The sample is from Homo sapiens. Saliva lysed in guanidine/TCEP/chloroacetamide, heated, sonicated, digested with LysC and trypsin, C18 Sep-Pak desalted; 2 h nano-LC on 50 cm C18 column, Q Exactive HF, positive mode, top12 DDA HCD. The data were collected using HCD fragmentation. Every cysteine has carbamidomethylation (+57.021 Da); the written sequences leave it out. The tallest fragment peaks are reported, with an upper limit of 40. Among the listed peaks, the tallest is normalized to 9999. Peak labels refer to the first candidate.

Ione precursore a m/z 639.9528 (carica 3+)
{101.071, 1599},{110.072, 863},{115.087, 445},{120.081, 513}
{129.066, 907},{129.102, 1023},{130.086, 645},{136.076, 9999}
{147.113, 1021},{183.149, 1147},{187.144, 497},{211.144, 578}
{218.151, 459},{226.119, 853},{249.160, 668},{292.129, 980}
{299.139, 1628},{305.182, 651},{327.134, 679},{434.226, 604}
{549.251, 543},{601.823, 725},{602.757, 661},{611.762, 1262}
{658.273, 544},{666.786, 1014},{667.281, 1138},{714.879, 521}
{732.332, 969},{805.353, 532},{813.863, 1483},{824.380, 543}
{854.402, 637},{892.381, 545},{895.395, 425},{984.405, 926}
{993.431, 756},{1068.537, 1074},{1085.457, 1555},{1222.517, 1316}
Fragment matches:
- y(1), 147.113
- y(2), 218.151
- y(3), 305.182
- y(4), 434.226
- y(5), 549.251
- y(7), 824.380
- y(8), 984.405
- y(9), 1085.457
- y(10), 1222.517
- y(10)^2+, 611.762
- y(12)^2+, 732.332
- y(13)^2+, 813.863
- y(14)^2+, 895.395
- b(2), 129.066
- b(3), 292.129
- y(1)-H2O, 129.102
- y(1)-NH3, 130.086
- y(10)-H2O^2+, 602.757
- y(11)-H2O^2+, 666.786
- y(11)-NH3^2+, 667.281
- y(13)-NH3^2+, 805.353
- a(2), 101.071
- int YY-CO, 299.139
- int YY, 327.134
- imm. H, 110.072
- imm. F, 120.081
- imm. Y, 136.076
Matches: {"GAYYIQHTCFQDESAK": 0.99}
Modified residues: only the fixed ones
Calculated mass: 1916.8363 Da
Precursor error: +0.1 ppm
Intensity explained: 79%
Bonds covered: 12 of 15
Source protein: Plakophilin-1 (PKP1, Q13835)
Stretches of unproven order: G1-A2, I5-Q6, F10-Q11